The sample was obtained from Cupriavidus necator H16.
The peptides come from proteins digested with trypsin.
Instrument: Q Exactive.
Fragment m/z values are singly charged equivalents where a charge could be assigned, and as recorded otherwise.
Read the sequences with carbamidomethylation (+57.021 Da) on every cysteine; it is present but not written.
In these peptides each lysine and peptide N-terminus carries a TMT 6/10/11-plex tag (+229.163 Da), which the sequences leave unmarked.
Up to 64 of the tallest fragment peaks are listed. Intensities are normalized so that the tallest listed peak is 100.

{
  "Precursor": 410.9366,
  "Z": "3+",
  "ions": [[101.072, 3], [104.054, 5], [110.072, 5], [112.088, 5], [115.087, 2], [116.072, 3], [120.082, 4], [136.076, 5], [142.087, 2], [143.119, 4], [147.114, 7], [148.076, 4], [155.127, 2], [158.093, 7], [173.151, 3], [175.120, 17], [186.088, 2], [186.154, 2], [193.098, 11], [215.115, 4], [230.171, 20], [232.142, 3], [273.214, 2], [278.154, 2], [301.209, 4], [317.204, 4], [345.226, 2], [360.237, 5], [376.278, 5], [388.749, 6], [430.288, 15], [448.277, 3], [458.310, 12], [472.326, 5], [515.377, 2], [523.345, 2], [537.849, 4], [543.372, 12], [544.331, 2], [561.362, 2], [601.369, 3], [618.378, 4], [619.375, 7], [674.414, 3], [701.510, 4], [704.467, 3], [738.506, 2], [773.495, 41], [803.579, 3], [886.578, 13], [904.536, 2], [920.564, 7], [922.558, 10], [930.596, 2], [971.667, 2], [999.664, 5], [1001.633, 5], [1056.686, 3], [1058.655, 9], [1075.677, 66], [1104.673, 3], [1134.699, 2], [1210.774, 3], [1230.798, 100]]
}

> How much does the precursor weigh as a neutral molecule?
Computed: 1229.788 Da. Method: (m/z − 1.00728) × 3.

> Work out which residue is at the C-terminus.
Residue: arginine (R).

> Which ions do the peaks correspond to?
175.12 = y1 +R | 232.14 = y2 +G | 345.23 = y3 +I | 458.31 = y4 +I | 930.60 = y6 +KD | 301.21 = b1 +A | 773.50 = b3 +KD | 886.58 = b4 +I | 999.66 = b5 +I | 1056.69 = b6 +G | 158.09 = y1-NH3 | 215.12 = y2-NH3 | 273.21 = a1 | 971.67 = a5 | 1230.80 = precursor | 112.09 = imm R-NH3 | 230.17 = intact tag

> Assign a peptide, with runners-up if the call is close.
AKDIIGR
Probability: 0.98

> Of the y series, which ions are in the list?
y1, y2, y3, y4 and y6.

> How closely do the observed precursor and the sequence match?
theoretical_mz=410.9360; error=+1.5 ppm.

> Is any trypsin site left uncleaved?
1 found, after K2.